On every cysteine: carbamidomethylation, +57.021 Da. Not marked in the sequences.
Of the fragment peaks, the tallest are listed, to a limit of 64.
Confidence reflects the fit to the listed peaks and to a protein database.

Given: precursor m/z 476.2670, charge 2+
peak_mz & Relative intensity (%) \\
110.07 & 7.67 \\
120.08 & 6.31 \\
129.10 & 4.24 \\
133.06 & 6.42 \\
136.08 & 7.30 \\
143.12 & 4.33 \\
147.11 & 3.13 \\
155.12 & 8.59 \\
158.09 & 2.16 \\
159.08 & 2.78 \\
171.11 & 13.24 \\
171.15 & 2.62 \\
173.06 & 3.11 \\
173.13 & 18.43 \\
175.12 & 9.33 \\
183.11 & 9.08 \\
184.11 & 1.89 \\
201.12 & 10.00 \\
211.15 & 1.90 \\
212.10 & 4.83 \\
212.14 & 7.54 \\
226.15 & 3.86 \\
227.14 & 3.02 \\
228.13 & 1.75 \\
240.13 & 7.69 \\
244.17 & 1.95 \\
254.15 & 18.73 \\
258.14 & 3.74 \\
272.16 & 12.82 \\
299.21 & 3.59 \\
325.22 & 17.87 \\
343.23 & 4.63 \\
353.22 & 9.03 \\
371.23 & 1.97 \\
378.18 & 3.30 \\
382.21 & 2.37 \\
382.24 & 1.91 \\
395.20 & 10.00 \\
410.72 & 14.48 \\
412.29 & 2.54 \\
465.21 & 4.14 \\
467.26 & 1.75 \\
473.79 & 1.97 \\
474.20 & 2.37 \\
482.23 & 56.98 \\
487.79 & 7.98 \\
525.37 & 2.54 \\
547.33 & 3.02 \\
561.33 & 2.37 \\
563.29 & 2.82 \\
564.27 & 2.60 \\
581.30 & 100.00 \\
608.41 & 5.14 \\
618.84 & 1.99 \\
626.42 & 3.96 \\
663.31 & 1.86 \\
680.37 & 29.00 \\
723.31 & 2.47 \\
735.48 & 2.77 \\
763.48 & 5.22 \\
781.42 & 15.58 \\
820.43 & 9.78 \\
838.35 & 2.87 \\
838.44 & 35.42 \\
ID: LGTVVSGYR
Assignment confidence: 99%
PTMs: none
Molecular formula: C42H70N12O13
Precursor error: +1.0 ppm
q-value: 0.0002
Protein: Peptidyl-glycine alpha-amidating monooxygenase B-like isoform X1 (LOC116290559, A0A6P8HEP5)
Position in protein: 241-249
Order taken from the database: G7-Y8
Assignments: {"imm(Y)": 136.08, "a2": 143.12, "y1-17": 158.09, "internal GT": 159.08, "b2": 171.11, "internal TV-28": 173.13, "y1": 175.12, "internal TV-18": 183.11, "internal TV": 201.12, "internal GTV-18": 240.13, "a3": 244.17, "b3-18": 254.15, "internal GTV": 258.14, "b3": 272.16, "a4": 343.23, "b4-18": 353.22, "b4": 371.23, "y3-17": 378.18, "y7-18^2": 382.21, "y3": 395.20, "y8-18^2": 410.72, "y4-17": 465.21, "p-18^2": 467.26, "y4": 482.23, "y5-18": 563.29, "y5-17": 564.27, "y5": 581.30, "y6": 680.37, "y7": 781.42, "y8-18": 820.43, "y8": 838.44}

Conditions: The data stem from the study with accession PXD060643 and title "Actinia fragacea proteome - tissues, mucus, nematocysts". Derived from Actinia fragacea. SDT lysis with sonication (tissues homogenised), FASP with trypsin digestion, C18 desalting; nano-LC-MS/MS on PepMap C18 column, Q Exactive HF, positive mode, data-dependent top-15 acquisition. Conditions of this sample: extract: SDT buffer protein extract, trypsin digest. Cleaved with trypsin. These spectra were measured on Q Exactive HF.